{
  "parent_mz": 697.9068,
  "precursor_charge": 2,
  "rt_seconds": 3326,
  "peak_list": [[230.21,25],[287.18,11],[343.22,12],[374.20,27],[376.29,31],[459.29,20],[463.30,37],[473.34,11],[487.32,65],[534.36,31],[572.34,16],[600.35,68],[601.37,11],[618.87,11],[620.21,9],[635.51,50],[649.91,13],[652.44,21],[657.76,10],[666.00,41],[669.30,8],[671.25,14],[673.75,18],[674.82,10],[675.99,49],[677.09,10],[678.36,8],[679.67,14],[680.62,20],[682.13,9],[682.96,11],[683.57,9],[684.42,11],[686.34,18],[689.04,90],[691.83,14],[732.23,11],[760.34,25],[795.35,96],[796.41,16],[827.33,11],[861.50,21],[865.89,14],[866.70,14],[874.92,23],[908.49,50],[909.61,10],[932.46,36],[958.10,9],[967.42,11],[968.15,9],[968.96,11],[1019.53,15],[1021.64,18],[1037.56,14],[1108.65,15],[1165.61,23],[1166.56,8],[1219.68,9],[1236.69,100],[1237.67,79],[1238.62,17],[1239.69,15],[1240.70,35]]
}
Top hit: [TMT6plex]-GSLIC[Carbamidomethyl]TASK[TMT6plex] (0.99)
Mods: a TMT 6/10/11-plex tag on the N-terminus, carbamidomethylation on C5 and a TMT 6/10/11-plex tag on K9 | Formula: C54[13C]8H109N13[15N]2O18S | Calculated monoisotopic mass: 1393.8005 Da | Bonds covered: 8 of 8 | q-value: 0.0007 | Species: Homo sapiens | Termini: one end was not made by the enzyme
Matched peaks:
795.35,y5
689.04,parent-18^2
600.35,b4
487.32,b3
908.49,y6
635.51,y4
463.30,y2
932.46,b7
534.36,y3
376.29,y1
374.20,b2
760.34,b5
861.50,b6
459.29,a3
1021.64,y7
796.41,y5 isotope
1019.53,b8
1108.65,y8
601.37,b4 isotope
287.18,b1
909.61,y6 isotope

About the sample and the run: The sample under study is from Homo sapiens. Conditions of this sample: material: bronchoalveolar lavage fluid supernatant; mixed groups: active TB pretreatment and end of treatment in one TMT set; extract: albumin and IgG depleted, C18 StageTip fractionated peptides; fraction: fraction 7. The digestion used trypsin. Instrument used: Orbitrap Fusion Lumos. Fragmentation used: CID. Fragment m/z values are accurate only to about 0.5.